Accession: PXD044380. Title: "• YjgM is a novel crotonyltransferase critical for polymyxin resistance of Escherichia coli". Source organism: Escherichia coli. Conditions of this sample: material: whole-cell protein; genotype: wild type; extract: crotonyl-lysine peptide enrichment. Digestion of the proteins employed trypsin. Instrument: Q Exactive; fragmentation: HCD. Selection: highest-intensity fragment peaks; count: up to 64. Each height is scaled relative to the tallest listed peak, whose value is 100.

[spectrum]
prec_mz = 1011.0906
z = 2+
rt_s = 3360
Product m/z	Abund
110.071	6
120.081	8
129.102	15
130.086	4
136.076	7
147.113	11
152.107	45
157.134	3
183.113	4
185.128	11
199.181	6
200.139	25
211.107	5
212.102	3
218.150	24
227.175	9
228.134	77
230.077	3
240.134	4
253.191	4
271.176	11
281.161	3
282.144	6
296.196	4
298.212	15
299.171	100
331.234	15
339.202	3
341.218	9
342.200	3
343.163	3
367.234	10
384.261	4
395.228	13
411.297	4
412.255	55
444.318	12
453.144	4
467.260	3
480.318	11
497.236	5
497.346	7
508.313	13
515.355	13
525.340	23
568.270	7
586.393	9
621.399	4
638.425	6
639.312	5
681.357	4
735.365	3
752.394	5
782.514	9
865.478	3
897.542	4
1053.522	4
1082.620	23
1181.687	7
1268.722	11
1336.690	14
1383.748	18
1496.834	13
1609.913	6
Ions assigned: 129.102 y1-H2O+, 130.086 y1-NH3+, 147.113 y1+, 157.134 LA-CO internal, 185.128 LA internal, 199.181 LL-CO internal, 200.139 a2+, 211.107 b2-NH3+, 218.150 y2+, 227.175 LL internal, 228.134 b2+, 230.077 ND internal, 271.176 a3+, 281.161 b3-H2O+, 282.144 b3-NH3+, 298.212 LAL internal, 299.171 b3+, 331.234 y3+, 339.202 K[Crotonyl]AA internal, 342.200 LLD internal, 384.261 a4+, 395.228 b4-NH3+, 411.297 LALL internal, 412.255 b4+, 444.318 y4+, 497.236 ANDK[Crotonyl] internal, 497.346 a5+, 508.313 b5-NH3+, 515.355 y5+, 525.340 b5+, 586.393 y6+, 621.399 b6-NH3+, 638.425 b6+, 782.514 y7+, 897.542 y8+, 1082.620 y10+, 1181.687 y11+, 1268.722 y12+, 1383.748 y13+, 1496.834 y14+, 1609.913 y15+
Interpretation: NLALLLDSVANDK[Crotonyl]AALIAK
Posterior probability: 99%
Modified residues: crotonylation on K13
Formula: C91H157N23O28
Theoretical neutral mass: 2020.1568 Da
Intensity explained: 78%
Bond coverage: 16 of 18
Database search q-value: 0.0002
Protein: Cytosol non-specific dipeptidase (pepD, P15288)
Position in protein: 297-315
Measured neutral mass: 2020.167 Da
Order not fixed by the main ion series: N1-L2, A10-N11